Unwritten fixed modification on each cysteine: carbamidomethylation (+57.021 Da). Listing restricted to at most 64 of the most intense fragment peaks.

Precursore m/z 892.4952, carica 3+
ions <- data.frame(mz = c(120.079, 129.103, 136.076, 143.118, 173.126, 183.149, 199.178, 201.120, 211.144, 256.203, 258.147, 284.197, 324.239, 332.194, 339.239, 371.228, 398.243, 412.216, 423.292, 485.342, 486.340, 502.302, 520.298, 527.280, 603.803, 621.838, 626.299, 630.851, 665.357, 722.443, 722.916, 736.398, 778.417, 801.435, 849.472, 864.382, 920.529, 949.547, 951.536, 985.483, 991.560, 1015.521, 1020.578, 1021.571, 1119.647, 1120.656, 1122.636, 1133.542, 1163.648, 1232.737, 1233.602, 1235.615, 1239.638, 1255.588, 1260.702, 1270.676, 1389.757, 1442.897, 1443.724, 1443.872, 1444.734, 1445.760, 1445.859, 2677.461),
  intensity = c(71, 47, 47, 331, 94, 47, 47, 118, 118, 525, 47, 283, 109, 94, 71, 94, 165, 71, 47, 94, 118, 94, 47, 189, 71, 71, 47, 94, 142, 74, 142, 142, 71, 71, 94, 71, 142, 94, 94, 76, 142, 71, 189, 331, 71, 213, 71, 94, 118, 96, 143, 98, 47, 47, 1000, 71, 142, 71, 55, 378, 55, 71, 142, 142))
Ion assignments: y4 at 485.342, y8 at 949.547, y9 +A at 1020.578, y10 +V at 1119.647, y11 +L at 1232.737, b2 +SI at 201.120, b3 +G at 258.147, b4 +I at 371.228, b10 at 985.483, b12 +FT at 1233.602, b14 +PI at 1443.724, y1-H2O at 129.103, a2 at 173.126, imm(F) at 120.079, imm(Y) at 136.076, b14 13C at 1444.734
Call: SIGIKDAEGNFTPILVAETAYPIKK (prob. 90%)
Modifications: none
Formula: C123H199N29O37
Share of listed intensity explained: 17%
Cleavages seen: 10 of 24
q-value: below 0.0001
Observed mass: 2674.464 Da

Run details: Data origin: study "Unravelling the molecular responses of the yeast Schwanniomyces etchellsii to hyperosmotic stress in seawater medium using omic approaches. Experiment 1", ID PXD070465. Protein cleavage by trypsin. The data come from TripleTOF 6600+.